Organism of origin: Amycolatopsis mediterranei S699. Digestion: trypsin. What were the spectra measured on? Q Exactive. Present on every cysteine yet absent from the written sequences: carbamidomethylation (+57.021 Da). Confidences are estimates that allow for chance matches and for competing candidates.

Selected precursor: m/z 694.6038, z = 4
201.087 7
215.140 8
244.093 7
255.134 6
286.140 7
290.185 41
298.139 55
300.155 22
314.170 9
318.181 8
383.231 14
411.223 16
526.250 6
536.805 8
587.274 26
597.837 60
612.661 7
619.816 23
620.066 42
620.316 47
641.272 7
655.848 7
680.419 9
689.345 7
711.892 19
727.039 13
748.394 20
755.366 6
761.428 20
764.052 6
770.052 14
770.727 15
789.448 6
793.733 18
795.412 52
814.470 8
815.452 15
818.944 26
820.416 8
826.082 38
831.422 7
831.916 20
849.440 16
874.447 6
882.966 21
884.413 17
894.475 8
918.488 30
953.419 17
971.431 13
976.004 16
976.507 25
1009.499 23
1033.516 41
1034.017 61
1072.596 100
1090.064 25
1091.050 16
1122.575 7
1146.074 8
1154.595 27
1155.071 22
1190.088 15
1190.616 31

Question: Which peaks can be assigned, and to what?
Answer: [(680.42, "y6"), (597.84, "y10(2+)"), (711.89, "y12(2+) +LD"), (761.43, "y13(2+) +V"), (818.94, "y14(2+) +D"), (882.97, "y15(2+) +Q"), (918.49, "y16(2+) +A"), (612.66, "y16(3+)"), (976.00, "y17(2+) +D"), (1033.52, "y18(2+) +D"), (689.35, "y18(3+)"), (1090.06, "y19(2+) +I"), (727.04, "y19(3+)"), (770.05, "y20(3+) +E"), (1190.09, "y21(2+) +A"), (793.73, "y21(3+)"), (826.08, "y22(3+) +P"), (619.82, "y22(4+)"), (300.16, "b3 +DAL"), (874.45, "y15-NH3(2+)"), (1146.07, "y20-NH3(2+)"), (298.14, "int. PAE"), (314.17, "int. AEI"), (411.22, "int. LPAE"), (526.25, "int. PAEID"), (641.27, "int. PAEIDD"), (620.07, "y22(4+) isotope"), (620.32, "y22(4+) 2nd isotope"), (976.51, "y17(2+) isotope"), (1034.02, "y18(2+) isotope")]

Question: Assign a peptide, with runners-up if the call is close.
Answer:
- DALPAEIDDAQDVLDKRDDLIHAAR | very strong
Apparently also in the isolation window: RTEAEPAESLTIGDLAIDVPGHEVTR (4+, m/z 694.86): b5 587.27, b7 755.37, y7 795.41, b8 884.41, y8 894.48, y9 1009.50